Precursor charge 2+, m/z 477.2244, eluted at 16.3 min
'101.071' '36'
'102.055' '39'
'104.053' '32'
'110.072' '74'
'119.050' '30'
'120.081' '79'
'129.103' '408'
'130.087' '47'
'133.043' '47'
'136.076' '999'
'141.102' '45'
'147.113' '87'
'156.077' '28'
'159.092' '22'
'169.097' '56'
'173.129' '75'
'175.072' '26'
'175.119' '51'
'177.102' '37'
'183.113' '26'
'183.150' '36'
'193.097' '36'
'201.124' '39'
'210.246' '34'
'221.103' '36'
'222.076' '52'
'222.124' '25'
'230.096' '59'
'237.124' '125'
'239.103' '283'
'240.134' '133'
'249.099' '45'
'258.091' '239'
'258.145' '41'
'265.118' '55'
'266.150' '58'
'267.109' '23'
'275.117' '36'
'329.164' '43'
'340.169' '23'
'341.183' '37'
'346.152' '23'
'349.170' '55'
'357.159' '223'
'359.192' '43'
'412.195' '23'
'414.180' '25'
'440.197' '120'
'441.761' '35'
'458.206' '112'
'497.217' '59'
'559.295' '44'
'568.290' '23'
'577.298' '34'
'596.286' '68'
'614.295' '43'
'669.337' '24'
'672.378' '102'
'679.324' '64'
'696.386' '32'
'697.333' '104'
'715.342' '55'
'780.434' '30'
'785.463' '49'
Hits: {"EKPC[Carbamidomethyl]VTYG": "30%"}
Annotation:
'101.071' '36' unknown
'102.055' '39' a1
'104.053' '32' unknown
'110.072' '74' unknown
'119.050' '30' unknown
'120.081' '79' unknown
'129.103' '408' unknown
'130.087' '47' unknown
'133.043' '47' immonium C(cam)
'136.076' '999' immonium Y
'141.102' '45' unknown
'147.113' '87' unknown
'156.077' '28' unknown
'159.092' '22' unknown
'169.097' '56' unknown
'173.129' '75' unknown
'175.072' '26' unknown
'175.119' '51' unknown
'177.102' '37' unknown
'183.113' '26' unknown
'183.150' '36' unknown
'193.097' '36' unknown
'201.124' '39' unknown
'210.246' '34' unknown
'221.103' '36' unknown
'222.076' '52' unknown
'222.124' '25' unknown
'230.096' '59' unknown
'237.124' '125' unknown
'239.103' '283' y2
'240.134' '133' b2-H2O
'249.099' '45' unknown
'258.091' '239' unknown
'258.145' '41' b2
'265.118' '55' unknown
'266.150' '58' unknown
'267.109' '23' unknown
'275.117' '36' unknown
'329.164' '43' unknown
'340.169' '23' unknown
'341.183' '37' unknown
'346.152' '23' unknown
'349.170' '55' b6-H2O²⁺
'357.159' '223' internal PC[Carbamidomethyl]V
'359.192' '43' unknown
'412.195' '23' unknown
'414.180' '25' unknown
'440.197' '120' unknown
'441.761' '35' unknown
'458.206' '112' internal PC[Carbamidomethyl]VT
'497.217' '59' b4-H2O
'559.295' '44' unknown
'568.290' '23' unknown
'577.298' '34' unknown
'596.286' '68' b5-H2O
'614.295' '43' b5
'669.337' '24' unknown
'672.378' '102' unknown
'679.324' '64' unknown
'696.386' '32' unknown
'697.333' '104' b6-H2O
'715.342' '55' b6
'780.434' '30' unknown
'785.463' '49' unknown

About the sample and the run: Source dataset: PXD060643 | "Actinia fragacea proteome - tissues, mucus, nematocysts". Biological source: Actinia fragacea. Enzymatic digestion was performed using trypsin. Spectra were acquired by HCD fragmentation; the instrument was Q Exactive HF.